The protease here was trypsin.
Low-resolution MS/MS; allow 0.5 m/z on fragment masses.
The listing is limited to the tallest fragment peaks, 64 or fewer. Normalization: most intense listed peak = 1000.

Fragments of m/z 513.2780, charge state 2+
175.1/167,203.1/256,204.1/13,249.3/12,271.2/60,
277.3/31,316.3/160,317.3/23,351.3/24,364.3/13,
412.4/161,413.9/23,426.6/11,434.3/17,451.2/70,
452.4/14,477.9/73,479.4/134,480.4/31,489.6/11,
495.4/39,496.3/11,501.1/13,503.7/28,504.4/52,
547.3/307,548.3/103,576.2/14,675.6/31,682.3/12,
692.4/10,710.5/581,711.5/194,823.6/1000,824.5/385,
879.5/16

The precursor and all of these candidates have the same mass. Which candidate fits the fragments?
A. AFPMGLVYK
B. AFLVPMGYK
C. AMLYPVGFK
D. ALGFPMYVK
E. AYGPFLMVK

C, sequence AMLYPVGFK. Matched b and y fragment ions: 5 for A, 3 for B, 12 for C, 2 for D and 2 for E.

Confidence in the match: very high
Identified fragments: a2 = 175.1, b2 = 203.1, y2-NH3 = 277.3, b3 = 316.3, y3 = 351.3, y7(2+) = 412.4, y8(2+) = 477.9, b4 = 479.4, b4 M+1 = 480.4, precursor-H2O(2+) = 504.4, y5 = 547.3, y5 M+1 = 548.3, b6 = 675.6, y6 = 710.5, y6 M+1 = 711.5, y7 = 823.6, y7 M+1 = 824.5, b8 = 879.5